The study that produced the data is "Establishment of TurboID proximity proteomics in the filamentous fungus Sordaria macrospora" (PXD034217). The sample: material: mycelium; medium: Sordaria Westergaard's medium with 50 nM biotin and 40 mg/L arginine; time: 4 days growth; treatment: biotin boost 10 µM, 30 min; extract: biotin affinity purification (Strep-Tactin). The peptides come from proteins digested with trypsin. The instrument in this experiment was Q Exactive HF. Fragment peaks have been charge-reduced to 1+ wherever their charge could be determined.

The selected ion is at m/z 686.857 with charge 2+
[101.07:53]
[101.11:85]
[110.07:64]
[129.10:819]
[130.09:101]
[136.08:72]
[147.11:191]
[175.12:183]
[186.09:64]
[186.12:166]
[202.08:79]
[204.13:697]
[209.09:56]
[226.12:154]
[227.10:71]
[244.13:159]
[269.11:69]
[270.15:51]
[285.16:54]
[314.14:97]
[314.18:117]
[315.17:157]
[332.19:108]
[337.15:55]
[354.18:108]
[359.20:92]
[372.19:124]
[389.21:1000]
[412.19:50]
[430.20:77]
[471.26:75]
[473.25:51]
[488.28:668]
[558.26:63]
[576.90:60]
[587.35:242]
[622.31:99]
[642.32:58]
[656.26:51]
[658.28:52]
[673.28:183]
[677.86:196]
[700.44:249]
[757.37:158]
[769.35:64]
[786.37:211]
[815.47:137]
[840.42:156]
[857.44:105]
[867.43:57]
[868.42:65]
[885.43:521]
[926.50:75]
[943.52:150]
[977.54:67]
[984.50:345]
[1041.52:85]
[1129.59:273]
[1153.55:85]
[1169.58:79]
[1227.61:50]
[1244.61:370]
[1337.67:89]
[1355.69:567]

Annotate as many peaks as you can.
| m/z | ion |
|---|---|
| 147.11 | y1 +K |
| 204.13 | y2 +G |
| 332.19 | y3 +Q |
| 389.21 | y4 +G |
| 488.28 | y5 +V |
| 587.35 | y6 +V |
| 700.44 | y7 +L |
| 815.47 | y8 +D |
| 943.52 | y9 +Q |
| 1129.59 | y11 +GE |
| 1244.61 | y12 +D |
| 244.13 | b2 +KD |
| 673.28 | b6 |
| 786.37 | b7 +L |
| 885.43 | b8 +V |
| 984.50 | b9 +V |
| 1041.52 | b10 +G |
| 1169.58 | b11 +Q |
| 129.10 | y1-18 |
| 130.09 | y1-17 |
| 186.12 | y2-18 |
| 314.18 | y3-18 |
| 315.17 | y3-17 |
| 372.19 | y4-17 |
| 471.26 | y5-17 |
| 926.50 | y9-17 |
| 226.12 | b2-18 |
| 227.10 | b2-17 |
| 412.19 | b4-18 |
| 101.11 | a1 |
| 857.44 | a8 |
| 677.86 | precursor-18(2+) |
| 186.09 | int(GQ) |
| 285.16 | int(VGQ) |
| 101.07 | Q immonium |

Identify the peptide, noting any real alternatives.
KDGEQDLVVGQGK 99%